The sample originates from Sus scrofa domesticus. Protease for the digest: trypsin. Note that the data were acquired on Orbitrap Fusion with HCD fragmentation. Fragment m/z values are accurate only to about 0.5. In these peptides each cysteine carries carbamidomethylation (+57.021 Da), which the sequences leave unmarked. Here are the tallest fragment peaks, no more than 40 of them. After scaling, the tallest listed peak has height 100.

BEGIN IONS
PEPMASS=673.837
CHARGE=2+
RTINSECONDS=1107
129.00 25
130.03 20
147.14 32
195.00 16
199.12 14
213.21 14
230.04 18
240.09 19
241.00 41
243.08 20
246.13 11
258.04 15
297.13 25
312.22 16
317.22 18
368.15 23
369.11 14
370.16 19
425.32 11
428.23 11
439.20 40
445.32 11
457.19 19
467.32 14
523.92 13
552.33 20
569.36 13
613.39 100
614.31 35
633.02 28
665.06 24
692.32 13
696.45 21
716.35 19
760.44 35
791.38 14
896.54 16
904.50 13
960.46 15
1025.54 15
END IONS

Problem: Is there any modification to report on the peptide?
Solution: Yes, specifically oxidation on M6.

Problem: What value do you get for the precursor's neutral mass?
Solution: The calculation (m/z − 1.00728) × 2 returns 1345.659 Da.

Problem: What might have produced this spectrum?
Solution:
- QEESLM[+15.9949]PAQAVK: 99%

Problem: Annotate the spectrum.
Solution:
mz,ion
129.00,y1-H2O
147.14,y1
230.04,a2
240.09,b2-H2O
241.00,b2-NH3
246.13,y2
258.04,b2
317.22,y3
370.16,b3-NH3
428.23,y4-NH3
445.32,y4
457.19,b4-NH3
569.36,b5-H2O
613.39,y6
614.31,y6 M+1
665.06,parent-H2O++
716.35,b6-H2O
760.44,y7
960.46,y9

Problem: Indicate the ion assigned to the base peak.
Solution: The ion y6 accounts for m/z 613.39: the last 6 residues (PAQAVK), charge 1+.

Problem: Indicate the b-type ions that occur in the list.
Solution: b2.

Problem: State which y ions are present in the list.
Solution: y1, y2, y3, y4, y6, y7 and y9.

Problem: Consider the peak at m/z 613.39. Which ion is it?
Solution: Ion y6 is the peak at m/z 613.39: the last 6 residues (PAQAVK), charge 1+.